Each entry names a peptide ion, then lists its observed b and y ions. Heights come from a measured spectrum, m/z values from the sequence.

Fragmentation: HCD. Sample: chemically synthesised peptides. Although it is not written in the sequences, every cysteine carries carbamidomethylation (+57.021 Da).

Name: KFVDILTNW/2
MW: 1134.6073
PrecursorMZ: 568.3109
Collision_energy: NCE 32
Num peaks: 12
205.097 100 y1
276.171 7 b2
319.140 36 y2
375.239 24 b3
409.245 4 b7 2+
420.188 5 y3
490.266 33 b4
533.272 5 y4
603.350 78 b5
716.434 53 b6
817.482 25 b7
931.525 29 b8

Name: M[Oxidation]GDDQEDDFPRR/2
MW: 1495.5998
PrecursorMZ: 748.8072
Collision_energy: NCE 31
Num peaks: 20
175.119 32 y1
205.064 5 b2
320.091 5 b3
403.201 6 y6 2+
428.273 9 y3
435.118 9 b4
467.723 4 y7 2+
531.752 76 y8 2+
563.177 5 b5
575.341 100 y4
589.265 60 y9 2+
646.779 10 y10 2+
675.289 8 y11 2+
690.368 23 y5
692.219 4 b6
805.395 5 y6
807.246 9 b7
922.273 23 b8
1062.496 3 y8
1322.495 5 b11

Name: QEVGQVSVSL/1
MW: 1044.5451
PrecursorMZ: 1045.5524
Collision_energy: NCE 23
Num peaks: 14
258.108 4 b2
357.177 8 b3
405.234 4 y4
414.198 11 b4
504.303 8 y5
542.257 38 b5
632.361 8 y6
641.325 100 b6
689.383 18 y7
728.357 45 b7
788.451 26 y8
827.426 96 b8
914.458 38 b9
917.494 1 y9

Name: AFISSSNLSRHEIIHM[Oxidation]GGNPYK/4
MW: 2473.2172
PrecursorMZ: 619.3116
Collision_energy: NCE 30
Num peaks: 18
147.113 9 y1
219.113 42 b2
332.197 2 b3
407.229 2 y3
460.208 8 y8 2+
516.750 2 y9 2+
635.315 7 y6
656.995 3 y17 3+
665.331 5 b12 2+
686.006 23 y18 3+
715.016 100 y19 3+
752.711 68 y20 3+
782.350 7 y7
827.910 3 y14 2+
919.409 7 y8
984.989 3 y17 2+
1028.505 6 y18 2+
1072.021 5 y19 2+

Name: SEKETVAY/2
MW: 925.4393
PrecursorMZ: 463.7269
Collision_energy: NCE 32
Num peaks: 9
182.081 100 y1
217.082 6 b2
253.118 30 y2
345.177 4 b3
474.219 9 b4
575.267 17 b5
674.336 15 b6
710.372 5 y6
745.373 7 b7

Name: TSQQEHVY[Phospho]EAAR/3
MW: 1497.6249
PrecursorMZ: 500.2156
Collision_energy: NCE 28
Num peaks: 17
175.119 9 y1
189.087 24 b2
246.156 5 y2
317.193 9 y3
356.156 1 b6 2+
394.671 9 y6 2+
446.236 11 y4
463.200 27 y7 2+
527.721 15 y8 2+
574.247 4 b5
591.751 10 y9 2+
655.780 9 y10 2+
689.265 32 y5
699.296 100 y11 2+
788.334 18 y6
925.393 14 y7
1054.435 6 y8

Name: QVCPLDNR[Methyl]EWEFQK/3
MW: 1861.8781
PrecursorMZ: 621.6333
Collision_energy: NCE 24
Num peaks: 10
147.113 2 y1
228.134 7 b2
388.165 3 b3
422.240 1 y3
575.786 20 y8 2+
633.299 8 y9 2+
689.841 4 y10 2+
738.367 100 y11 2+
818.383 53 y12 2+
867.917 4 y13 2+

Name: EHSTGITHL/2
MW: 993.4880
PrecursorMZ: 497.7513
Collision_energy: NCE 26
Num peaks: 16
132.102 1 y1
267.109 95 b2
269.161 41 y2
354.141 14 b3
370.208 25 y3
432.204 41 b8 2+
433.230 47 y8 2+
455.188 3 b4
483.293 4 y4
512.210 2 b5
540.314 21 y5
625.294 6 b6
641.362 26 y6
726.342 12 b7
728.394 100 y7
863.401 1 b8

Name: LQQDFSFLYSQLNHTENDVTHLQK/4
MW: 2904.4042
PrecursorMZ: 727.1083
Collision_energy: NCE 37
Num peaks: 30
147.113 18 y1
242.150 100 b2
275.171 36 y2
313.685 4 y5 2+
370.208 15 b3
388.255 53 y3
485.235 18 b4
525.314 48 y4
626.362 47 y5
632.304 6 b5
661.328 19 y11 2+
718.350 9 y12 2+
719.336 16 b6
725.430 29 y6
774.892 15 y13 2+
840.457 10 y7
866.404 18 b7
882.437 52 y15 2+
920.440 6 b23 3+
954.500 18 y8
963.969 52 y16 2+
979.488 7 b8
1020.511 14 y17 2+
1083.543 18 y9
1094.045 4 y18 2+
1137.561 6 y19 2+
1184.591 43 y10
1321.650 23 y11
1435.692 16 y12
1548.776 7 y13

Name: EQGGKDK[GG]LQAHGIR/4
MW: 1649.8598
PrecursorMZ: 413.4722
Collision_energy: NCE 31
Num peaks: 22
175.119 8 y1
241.645 19 y4 2+
258.108 2 b2
277.164 8 y5 2+
288.203 3 y2
341.193 6 y6 2+
345.224 37 y3
384.548 1 y9 3+
397.735 16 y7 2+
427.246 27 y10 3+
446.253 45 y11 3+
465.260 100 y12 3+
482.283 34 y4
507.946 1 y13 3+
518.804 8 y8 2+
553.320 33 y5
576.318 14 y9 2+
640.365 5 y10 2+
668.876 1 y11 2+
681.379 15 y6
697.387 1 y12 2+
794.463 4 y7

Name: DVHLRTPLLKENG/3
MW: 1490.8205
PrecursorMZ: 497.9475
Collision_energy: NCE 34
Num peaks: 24
190.082 25 y2
215.103 25 b2
311.177 33 b5 2+
319.125 8 y3
352.162 65 b3
361.701 33 b6 2+
385.724 15 y7 2+
410.227 10 b7 2+
447.220 33 y4
465.246 5 b4
466.769 53 b8 2+
514.298 22 y9 2+
523.311 43 b9 2+
560.304 27 y5
570.840 100 y10 2+
587.359 10 b10 2+
621.347 10 b5
639.370 100 y11 2+
651.880 43 b11 2+
673.388 8 y6
722.394 10 b6
770.441 20 y7
932.531 15 b8
1045.615 15 b9

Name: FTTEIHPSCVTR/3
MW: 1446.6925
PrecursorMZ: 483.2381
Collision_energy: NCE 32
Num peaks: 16
175.119 4 y1
249.123 8 b2
276.167 2 y2
360.179 12 y6 2+
375.235 2 y3
428.708 23 y7 2+
485.250 6 y8 2+
535.266 4 y4
549.772 5 y9 2+
600.296 23 y10 2+
622.298 10 y5
650.819 14 y11 2+
719.350 100 y6
856.409 18 y7
969.493 3 y8
1098.536 1 y9

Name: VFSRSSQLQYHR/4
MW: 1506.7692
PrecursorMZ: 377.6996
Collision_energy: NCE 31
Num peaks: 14
156.593 6 y2 2+
175.119 48 y1
238.124 8 y3 2+
247.144 1 b2
302.154 2 y4 2+
312.178 31 y2
358.696 4 y5 2+
421.218 4 y10 3+
470.241 8 y11 3+
475.241 100 y3
603.300 68 y4
631.323 16 y10 2+
716.384 21 y5
792.400 1 b7

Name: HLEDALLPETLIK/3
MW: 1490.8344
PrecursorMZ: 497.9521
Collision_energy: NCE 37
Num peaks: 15
147.113 18 y1
187.144 5 y3 2+
251.150 48 b2
260.197 14 y2
350.716 28 y6 2+
373.281 7 y3
380.193 7 b3
474.329 21 y4
495.220 32 b4
566.257 100 b5
603.371 13 y5
679.341 66 b6
700.424 86 y6
792.425 3 b7
813.508 5 y7